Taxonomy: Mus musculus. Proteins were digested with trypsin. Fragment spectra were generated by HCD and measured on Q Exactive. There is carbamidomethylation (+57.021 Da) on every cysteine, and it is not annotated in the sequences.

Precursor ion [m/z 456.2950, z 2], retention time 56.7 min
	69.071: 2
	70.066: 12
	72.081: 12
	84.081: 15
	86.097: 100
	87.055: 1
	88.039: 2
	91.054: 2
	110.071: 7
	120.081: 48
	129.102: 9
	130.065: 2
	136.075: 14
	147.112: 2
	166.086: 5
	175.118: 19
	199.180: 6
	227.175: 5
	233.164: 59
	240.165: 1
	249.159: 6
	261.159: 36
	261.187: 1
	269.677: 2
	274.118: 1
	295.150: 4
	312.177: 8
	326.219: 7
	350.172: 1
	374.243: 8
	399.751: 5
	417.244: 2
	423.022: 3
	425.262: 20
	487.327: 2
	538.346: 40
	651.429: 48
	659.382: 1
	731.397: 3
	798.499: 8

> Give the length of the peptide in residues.
Number of residues: 7.

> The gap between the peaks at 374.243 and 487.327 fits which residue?
For a gap of 113.084, the match is leucine or isoleucine (L/I), with residue mass 113.084.

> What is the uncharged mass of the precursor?
The value is 910.575 Da, the product of (m/z − 1.00728) and 2.

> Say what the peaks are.
175.118  y_1 +R
312.177  y_2 +H
425.262  y_3 +I
538.346  y_4 +L
269.677  y_4++
651.429  y_5 +I
326.219  y_5++
798.499  y_6 +F
399.751  y_6++
261.159  b_2 +LF
374.243  b_3 +I
487.327  b_4 +L
295.150  y_2-NH3
233.164  a_2
199.180  IL-CO internal
227.175  IL internal
86.097  imm(L/I)
110.071  imm(H)
120.081  imm(F)

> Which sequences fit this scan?
* LFILIHR | 0.99

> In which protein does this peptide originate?
Lysosomal-trafficking regulator (Lyst, P97412), residues 3323 to 3329; number of other genes with the same peptide: 1.

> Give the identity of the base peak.
m/z 86.097 is labelled imm(L/I), which refers to the immonium ion of leucine or isoleucine.

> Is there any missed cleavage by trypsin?
There are none.